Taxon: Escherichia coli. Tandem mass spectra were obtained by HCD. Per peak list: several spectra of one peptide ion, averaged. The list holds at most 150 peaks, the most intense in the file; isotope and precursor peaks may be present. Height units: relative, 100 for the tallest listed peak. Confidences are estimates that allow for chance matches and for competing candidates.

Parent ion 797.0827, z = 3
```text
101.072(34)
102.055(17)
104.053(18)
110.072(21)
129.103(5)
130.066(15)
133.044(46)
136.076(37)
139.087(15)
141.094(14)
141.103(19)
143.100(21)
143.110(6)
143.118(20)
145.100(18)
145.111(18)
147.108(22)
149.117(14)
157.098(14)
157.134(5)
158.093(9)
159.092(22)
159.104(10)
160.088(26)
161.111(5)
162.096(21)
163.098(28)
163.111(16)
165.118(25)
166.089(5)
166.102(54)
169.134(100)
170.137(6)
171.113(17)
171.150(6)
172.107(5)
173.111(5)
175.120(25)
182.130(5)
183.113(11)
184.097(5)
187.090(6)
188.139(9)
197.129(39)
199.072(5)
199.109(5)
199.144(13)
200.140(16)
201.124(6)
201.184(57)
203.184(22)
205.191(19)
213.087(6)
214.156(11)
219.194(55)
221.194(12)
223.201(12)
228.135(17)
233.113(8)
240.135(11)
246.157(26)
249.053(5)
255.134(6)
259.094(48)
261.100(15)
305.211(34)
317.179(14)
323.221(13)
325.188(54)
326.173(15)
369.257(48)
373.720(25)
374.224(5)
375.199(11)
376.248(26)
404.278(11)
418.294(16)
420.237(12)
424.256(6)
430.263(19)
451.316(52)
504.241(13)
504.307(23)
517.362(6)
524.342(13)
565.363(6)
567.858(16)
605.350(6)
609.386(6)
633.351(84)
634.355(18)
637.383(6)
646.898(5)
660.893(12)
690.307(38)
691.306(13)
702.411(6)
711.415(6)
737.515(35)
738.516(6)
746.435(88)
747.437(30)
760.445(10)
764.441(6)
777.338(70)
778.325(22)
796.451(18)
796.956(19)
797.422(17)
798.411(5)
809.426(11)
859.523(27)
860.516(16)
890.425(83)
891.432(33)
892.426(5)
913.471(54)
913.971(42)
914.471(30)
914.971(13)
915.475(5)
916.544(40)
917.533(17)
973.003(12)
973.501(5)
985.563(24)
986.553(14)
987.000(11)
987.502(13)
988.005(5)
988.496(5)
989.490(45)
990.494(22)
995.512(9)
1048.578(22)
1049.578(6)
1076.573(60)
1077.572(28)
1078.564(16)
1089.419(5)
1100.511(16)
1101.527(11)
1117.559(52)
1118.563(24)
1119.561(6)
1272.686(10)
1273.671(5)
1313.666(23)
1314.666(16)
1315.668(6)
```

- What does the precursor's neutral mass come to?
  It comes to 2388.226 Da, via (m/z − 1.00728) × 3.

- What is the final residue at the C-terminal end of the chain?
  The residue is arginine (R).

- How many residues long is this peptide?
  The peptide has 19 residues.

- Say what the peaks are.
  175.120 [y1] | 246.157 [y2] | 375.199 [y3] | 504.241 [y4] | 690.307 [y6] | 777.338 [y7] | 890.425 [y8] | 989.490 [y9] | 1117.559 [y10] | 1313.666 [y12] | 376.248 [b1] | 504.307 [b2] | 633.351 [b3] | 746.435 [b4] | 859.523 [b5] | 916.544 [b6] | 1076.573 [b7] | 1272.686 [b9] | 158.093 [y1-NH3] | 1100.511 [y10-NH3] | 605.350 [a3] | 1048.578 [a7] | 325.188 [int PVQ] | 424.256 [int PVQV] | 101.072 [immonium Q] | 102.055 [immonium E] | 133.044 [immonium C(cam)] | 305.211 [tag ion] | 634.355 [b3 iso1] | 691.306 [y6 iso1] | 747.437 [b4 iso1] | 860.516 [b5 iso1] | 891.432 [y8 iso1] | 892.426 [y8 iso2] | 917.533 [b6 iso1] | 990.494 [y9 iso1] | 1049.578 [a7 iso1] | 1077.572 [b7 iso1] | 1078.564 [b7 iso2] | 1101.527 [y10-NH3 iso1] | 1118.563 [y10 iso1] | 1119.561 [y10 iso2] | 1273.671 [b9 iso1] | 1314.666 [y12 iso1] | 1315.668 [y12 iso2]

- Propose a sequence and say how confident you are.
  1. (+304.21)-AQEILGC(+57.02)PVQVISGEEEAR [99%]